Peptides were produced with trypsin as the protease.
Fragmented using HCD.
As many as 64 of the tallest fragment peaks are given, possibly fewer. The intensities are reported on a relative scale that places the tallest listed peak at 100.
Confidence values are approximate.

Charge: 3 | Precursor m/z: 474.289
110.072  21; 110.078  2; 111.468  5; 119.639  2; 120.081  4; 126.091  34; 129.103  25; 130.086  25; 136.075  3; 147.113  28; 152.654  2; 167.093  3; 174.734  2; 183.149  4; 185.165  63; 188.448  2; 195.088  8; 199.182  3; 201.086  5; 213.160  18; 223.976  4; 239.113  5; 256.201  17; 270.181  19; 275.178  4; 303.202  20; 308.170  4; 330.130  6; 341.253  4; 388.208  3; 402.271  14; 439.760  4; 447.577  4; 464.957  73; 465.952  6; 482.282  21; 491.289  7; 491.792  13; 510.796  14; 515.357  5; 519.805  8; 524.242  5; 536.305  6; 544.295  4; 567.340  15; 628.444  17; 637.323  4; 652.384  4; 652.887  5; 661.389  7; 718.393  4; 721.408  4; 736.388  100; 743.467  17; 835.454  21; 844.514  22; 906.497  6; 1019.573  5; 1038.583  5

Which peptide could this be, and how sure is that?
(ac)-VKLGHTDILVGVK
Estimated confidence: 95%
Runners-up: none close

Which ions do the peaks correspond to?
110.07 is imm. H | 129.10 is y1-H2O | 130.09 is y1-NH3 | 147.11 is y1 | 270.18 is b2 | 303.20 is y3 | 308.17 is LGH internal | 388.21 is b7-H2O 2+ | 402.27 is y4 | 482.28 is y9-H2O 2+ | 491.29 is y9 2+ | 510.80 is y10-H2O 2+ | 515.36 is y5 | 519.81 is y10 2+ | 567.34 is y11-H2O 2+ | 628.44 is y6 | 743.47 is y7 | 844.51 is y8 | 906.50 is b8 | 1038.58 is y10

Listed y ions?
y1, y3, y4, y5, y6, y7, y8, y9 and y10.

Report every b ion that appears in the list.
b2 and b8.

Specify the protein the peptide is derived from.
Exosome complex component RRP42 (EXOSC7, Q15024), residues 51 to 63.

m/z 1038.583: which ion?
The signal at m/z 1038.583 is annotated y10: the last 10 residues (GHTDILVGVK), charge 1+.